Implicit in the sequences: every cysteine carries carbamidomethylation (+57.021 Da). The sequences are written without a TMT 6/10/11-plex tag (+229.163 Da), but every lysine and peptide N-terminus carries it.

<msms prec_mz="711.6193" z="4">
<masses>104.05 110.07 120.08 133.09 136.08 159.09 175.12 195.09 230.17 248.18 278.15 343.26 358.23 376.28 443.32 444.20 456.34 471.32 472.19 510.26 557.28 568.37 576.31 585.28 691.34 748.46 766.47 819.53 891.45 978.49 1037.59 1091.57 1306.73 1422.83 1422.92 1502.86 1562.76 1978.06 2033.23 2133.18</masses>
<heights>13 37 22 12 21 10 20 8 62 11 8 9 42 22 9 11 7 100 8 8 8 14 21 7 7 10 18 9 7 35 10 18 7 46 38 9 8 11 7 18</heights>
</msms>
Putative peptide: QIPPTVDGMLGGYGHISSIDINSSR - very strong, 99%
Calculated mass: 2842.4486 Da; Matched intensity: 63%; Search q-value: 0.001; Taxon: Homo sapiens; Order not fixed by the main ion series: P4-T5, V6-G8, M9-L10, G11-H15, S18-I19, I21-S24
Annotation: 104.05 -> Imm-M, 110.07 -> Imm-H, 136.08 -> Imm-Y, 175.12 -> y1, 195.09 -> internal GH, 230.17 -> intact tag, 358.23 -> b1, 443.32 -> a2, 471.32 -> b2, 510.26 -> internal PPTVD, 568.37 -> b3, 576.31 -> y5, 691.34 -> y6, 748.46 -> b5-H2O, 766.47 -> b5, 891.45 -> y8, 978.49 -> y9, 1037.59 -> b8, 1091.57 -> y10, 1562.76 -> y15

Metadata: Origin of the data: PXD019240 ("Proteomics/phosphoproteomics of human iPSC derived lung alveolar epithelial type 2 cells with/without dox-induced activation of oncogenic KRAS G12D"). The biological material was derived from Homo sapiens. Conditions of this sample: strain: iPSC line with NKX2-1 GFP and SFTPC tdTomato reporters; material: iPSC-derived alveolar epithelial type 2 cells; genotype: doxycycline-inducible KRAS G12D in AAVS1; extract: whole proteome; tmt mix: doxycycline vs vehicle. The digesting enzyme was trypsin. Mass spectrometer used: Q Exactive HF-X. The software merged each recognised isotope cluster into one peak at charge 1.